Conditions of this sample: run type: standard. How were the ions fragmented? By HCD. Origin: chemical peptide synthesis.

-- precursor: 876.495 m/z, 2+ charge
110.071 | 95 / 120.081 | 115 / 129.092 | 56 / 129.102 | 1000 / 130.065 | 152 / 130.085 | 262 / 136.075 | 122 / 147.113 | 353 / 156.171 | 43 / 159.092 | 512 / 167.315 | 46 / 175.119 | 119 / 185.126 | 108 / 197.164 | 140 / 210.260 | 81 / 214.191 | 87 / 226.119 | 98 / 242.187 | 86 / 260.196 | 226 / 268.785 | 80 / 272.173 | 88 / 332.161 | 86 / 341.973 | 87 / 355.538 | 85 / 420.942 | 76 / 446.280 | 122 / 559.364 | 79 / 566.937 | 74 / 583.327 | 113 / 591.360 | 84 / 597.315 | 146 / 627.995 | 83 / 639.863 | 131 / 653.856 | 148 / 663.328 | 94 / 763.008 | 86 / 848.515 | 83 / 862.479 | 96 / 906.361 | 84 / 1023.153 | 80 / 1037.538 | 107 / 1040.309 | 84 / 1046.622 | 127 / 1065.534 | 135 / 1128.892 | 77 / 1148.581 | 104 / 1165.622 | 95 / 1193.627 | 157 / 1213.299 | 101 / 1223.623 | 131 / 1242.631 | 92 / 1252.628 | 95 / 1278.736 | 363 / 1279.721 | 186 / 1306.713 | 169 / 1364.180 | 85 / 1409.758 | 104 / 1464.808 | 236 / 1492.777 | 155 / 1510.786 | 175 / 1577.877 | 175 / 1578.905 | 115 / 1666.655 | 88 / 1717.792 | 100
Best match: KITTFDRPAYLWLK, 99%
Calculated monoisotopic mass: 1750.9770 Da; Explained intensity: 52%; Measured neutral mass: 1750.975 Da
Marked peaks: F immonium 120.081; y1-H2O 129.102; y1-NH3 130.085; Y immonium 136.075; y1 147.113; W immonium 159.092; a2 214.191; b2 242.187; y2 260.196; PAY internal 332.161; y3 446.280; y4 559.364; b5 591.360; b10++ 597.315; b11++ 653.856; b7 862.479; y8 1046.622; b10 1193.627; b11 1306.713; y11 1409.758; a12 1464.808; b12 1492.777; y12 1510.786